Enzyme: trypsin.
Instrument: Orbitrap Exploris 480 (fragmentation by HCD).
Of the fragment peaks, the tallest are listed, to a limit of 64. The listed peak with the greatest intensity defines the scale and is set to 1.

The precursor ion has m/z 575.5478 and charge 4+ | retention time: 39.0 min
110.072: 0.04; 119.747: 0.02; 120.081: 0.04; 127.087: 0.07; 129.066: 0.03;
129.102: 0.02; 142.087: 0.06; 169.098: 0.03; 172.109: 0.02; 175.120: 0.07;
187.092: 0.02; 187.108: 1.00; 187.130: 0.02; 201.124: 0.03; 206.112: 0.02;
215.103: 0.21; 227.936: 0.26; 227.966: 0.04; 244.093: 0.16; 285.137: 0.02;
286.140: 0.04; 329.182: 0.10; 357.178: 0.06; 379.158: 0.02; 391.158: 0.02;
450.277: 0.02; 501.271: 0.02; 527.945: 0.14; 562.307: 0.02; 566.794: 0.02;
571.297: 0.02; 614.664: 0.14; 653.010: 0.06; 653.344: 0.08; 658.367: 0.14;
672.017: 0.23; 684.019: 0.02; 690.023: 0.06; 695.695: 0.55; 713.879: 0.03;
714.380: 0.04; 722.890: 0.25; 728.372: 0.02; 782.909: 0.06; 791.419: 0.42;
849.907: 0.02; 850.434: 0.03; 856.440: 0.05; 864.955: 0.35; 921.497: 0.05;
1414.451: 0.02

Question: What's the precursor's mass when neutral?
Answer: Applying (m/z − 1.00728) × 4 yields 2298.162 Da.

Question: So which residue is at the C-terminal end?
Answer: Arginine, i.e. R.

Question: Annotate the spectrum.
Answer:
m/z 175.120: y1 +R
m/z 450.277: y7 2+
m/z 658.367: y10 2+ +QC(cam)K
m/z 722.890: y11 2+ +E
m/z 791.419: y12 2+ +H
m/z 527.945: y12 3+
m/z 864.955: y13 2+ +F
m/z 921.497: y14 2+ +I
m/z 614.664: y14 3+
m/z 653.010: y15 3+ +D
m/z 672.017: y16 3+ +G
m/z 695.695: y17 3+ +A
m/z 215.103: b2 +DV
m/z 286.140: b3 +A
m/z 713.879: y11-H2O 2+
m/z 714.380: y11-NH3 2+
m/z 782.909: y12-NH3 2+
m/z 856.440: y13-NH3 2+
m/z 187.108: a2
m/z 129.066: internal AG
m/z 244.093: internal NE
m/z 285.137: internal FH
m/z 357.178: internal NEL
m/z 110.072: H immonium
m/z 120.081: F immonium
m/z 653.344: y15 3+ 13C

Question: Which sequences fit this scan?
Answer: DVAGDIFHEQC(cam)KRNELVIR
Posterior probability: 99%

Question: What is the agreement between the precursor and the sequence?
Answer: With a calculated m/z of 575.5458, the error comes to +3.6 ppm.